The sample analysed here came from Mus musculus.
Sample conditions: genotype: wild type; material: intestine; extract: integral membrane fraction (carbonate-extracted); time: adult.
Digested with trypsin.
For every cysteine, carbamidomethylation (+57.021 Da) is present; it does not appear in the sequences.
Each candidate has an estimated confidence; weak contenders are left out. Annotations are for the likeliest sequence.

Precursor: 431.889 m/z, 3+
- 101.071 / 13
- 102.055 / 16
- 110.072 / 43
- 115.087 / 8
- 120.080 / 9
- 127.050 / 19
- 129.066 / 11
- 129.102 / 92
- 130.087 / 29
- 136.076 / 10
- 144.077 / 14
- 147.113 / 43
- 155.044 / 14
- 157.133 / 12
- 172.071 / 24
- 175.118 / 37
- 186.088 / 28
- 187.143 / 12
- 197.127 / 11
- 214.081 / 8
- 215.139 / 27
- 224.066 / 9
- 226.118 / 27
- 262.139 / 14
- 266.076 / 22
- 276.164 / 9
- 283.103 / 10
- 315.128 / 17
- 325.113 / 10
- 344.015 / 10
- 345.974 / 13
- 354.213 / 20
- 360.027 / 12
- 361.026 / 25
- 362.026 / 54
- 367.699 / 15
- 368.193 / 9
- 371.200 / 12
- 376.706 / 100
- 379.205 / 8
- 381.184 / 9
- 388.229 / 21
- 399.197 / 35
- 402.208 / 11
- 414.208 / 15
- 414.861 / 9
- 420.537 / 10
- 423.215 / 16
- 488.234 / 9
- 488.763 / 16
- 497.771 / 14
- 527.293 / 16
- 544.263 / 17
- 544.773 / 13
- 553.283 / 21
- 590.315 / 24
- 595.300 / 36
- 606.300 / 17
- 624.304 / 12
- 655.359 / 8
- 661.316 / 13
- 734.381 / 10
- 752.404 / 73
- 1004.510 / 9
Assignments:
ion	m/z
Q immonium	101.071
E immonium	102.055
H immonium	110.072
y1-H2O	129.102
y1-NH3	130.087
a2	144.077
y1	147.113
b2-NH3	155.044
b2	172.071
internal GQ	186.088
internal PQ	226.118
y2	262.139
b3-NH3	283.103
internal GQE	315.128
internal PQK	354.213
y6-H2O++	367.699
y6-NH3++	368.193
y6++	376.706
y3-H2O	381.184
y3	399.197
y8-H2O++	488.763
y8++	497.771
y4	527.293
y9-NH3++	553.283
y10++	590.315
internal PQKHD	606.300
y5	655.359
y6	752.404
Call: NGQELPQKHDK [99%]
Theoretical neutral mass: 1292.6473 Da
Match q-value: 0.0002
Organism: Mus musculus